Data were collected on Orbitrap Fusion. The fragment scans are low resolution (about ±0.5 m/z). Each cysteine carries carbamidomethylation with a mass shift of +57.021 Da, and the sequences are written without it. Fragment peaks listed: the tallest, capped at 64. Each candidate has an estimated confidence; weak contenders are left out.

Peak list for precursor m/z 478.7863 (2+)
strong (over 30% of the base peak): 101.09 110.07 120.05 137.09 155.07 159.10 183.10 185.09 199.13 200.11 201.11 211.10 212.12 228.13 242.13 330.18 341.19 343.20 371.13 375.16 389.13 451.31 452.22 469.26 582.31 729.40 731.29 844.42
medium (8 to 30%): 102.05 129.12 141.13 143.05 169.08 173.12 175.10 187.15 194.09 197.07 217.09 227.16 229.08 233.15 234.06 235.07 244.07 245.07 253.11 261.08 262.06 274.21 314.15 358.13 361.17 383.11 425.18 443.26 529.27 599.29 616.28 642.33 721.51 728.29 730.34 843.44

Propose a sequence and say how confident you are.
LNFIQVSK(+8.01), 99%

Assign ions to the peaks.
m/z 155.07: y1
m/z 242.13: y2
m/z 341.19: y3
m/z 469.26: y4
m/z 235.07: y4²⁺
m/z 582.31: y5
m/z 729.40: y6
m/z 843.44: y7
m/z 228.13: b2
m/z 375.16: b3
m/z 616.28: b5
m/z 137.09: y1-H2O
m/z 211.10: b2-NH3
m/z 358.13: b3-NH3
m/z 599.29: b5-NH3
m/z 120.05: immonium F
m/z 730.34: y6+i

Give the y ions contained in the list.
y1, y2, y3, y4, y5, y6 and y7.

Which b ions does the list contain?
b2, b3 and b5.

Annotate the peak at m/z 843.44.
You are looking at y7 at m/z 843.44, which corresponds to the last 7 residues (NFIQVSK), charge 1+.